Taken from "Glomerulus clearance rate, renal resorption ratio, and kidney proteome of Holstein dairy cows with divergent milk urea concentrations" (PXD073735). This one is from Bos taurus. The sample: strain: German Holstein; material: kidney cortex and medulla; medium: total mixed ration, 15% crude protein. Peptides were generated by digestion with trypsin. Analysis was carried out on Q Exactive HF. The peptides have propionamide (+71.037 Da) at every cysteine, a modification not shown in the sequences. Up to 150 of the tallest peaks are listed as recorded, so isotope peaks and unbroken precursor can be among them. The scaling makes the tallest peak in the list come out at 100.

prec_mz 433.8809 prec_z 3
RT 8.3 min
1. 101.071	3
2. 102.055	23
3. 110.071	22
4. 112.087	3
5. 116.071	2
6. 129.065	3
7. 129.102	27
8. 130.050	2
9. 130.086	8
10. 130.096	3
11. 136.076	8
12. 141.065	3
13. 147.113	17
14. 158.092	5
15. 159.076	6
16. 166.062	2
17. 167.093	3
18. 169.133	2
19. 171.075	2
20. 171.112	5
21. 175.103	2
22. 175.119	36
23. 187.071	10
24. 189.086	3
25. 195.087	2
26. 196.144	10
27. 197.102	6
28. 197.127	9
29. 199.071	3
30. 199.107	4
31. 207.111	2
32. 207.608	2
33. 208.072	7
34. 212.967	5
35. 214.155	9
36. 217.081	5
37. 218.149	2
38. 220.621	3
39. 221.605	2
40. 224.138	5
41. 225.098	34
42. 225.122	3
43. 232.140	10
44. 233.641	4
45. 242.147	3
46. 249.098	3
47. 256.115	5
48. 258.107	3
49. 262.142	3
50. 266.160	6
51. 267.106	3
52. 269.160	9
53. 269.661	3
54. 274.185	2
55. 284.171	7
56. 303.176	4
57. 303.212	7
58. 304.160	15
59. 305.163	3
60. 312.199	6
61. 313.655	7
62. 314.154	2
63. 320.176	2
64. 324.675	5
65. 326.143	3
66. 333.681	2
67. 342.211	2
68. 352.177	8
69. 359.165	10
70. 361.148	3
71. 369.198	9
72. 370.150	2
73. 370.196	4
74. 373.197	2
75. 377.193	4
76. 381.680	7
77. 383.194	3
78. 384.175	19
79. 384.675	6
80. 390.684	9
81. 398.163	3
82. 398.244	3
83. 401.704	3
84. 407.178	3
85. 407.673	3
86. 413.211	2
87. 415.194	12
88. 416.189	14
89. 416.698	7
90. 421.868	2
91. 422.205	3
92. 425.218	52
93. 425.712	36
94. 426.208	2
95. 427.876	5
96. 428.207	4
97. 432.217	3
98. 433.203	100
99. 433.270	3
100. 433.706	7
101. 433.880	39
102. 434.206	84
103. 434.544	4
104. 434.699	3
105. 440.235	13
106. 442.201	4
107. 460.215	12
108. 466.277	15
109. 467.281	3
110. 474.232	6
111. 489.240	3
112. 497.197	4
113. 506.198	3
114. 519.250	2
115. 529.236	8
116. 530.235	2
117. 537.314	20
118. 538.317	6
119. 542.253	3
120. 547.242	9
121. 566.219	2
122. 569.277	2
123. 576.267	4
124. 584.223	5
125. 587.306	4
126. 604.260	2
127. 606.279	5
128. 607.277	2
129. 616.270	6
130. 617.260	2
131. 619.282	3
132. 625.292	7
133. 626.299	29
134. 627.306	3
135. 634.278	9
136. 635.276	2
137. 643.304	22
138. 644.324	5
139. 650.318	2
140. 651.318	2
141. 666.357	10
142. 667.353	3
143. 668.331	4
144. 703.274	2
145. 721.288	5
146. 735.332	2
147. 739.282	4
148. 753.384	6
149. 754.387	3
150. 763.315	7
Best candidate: RSDTSSEAYKR
Assignment confidence: very strong
Modified residues: none; Molecular formula: C52H86N18O21; Mass error: -0.5 ppm; Explained intensity: 26%; Source protein: Presenilin-associated rhomboid-like protein, mitochondrial (PARL, Q2KHV4); Position in protein: 64-74; Order not shown by the fragments: R1-D3
Marked peaks:
433.880	prec³⁺
175.119	y1
102.055	Imm-E
537.314	y4
466.277	y3
460.215	b4
359.165	b3
666.357	y5
269.160	y4²⁺
634.278	b6
547.242	b5
136.076	Imm-Y
529.236	b5-H2O
303.212	y2
763.315	b7
616.270	b6-H2O
538.317	y4+i
753.384	y6
324.675	y5-H2O²⁺
427.876	prec-H2O³⁺
606.279	a6
158.092	y1-NH3
233.641	y3²⁺
377.193	y6²⁺
442.201	b4-H2O
428.207	prec-H2O³⁺+i
112.087	Imm-R-NH3
467.281	y3+i
269.661	y4²⁺+i
754.387	y6+i
432.217	a4
635.276	b6+i
617.260	b6-NH3
650.318	prec²⁺
519.250	a5
221.605	b4-H2O²⁺
333.681	y5²⁺
530.235	b5-H2O+i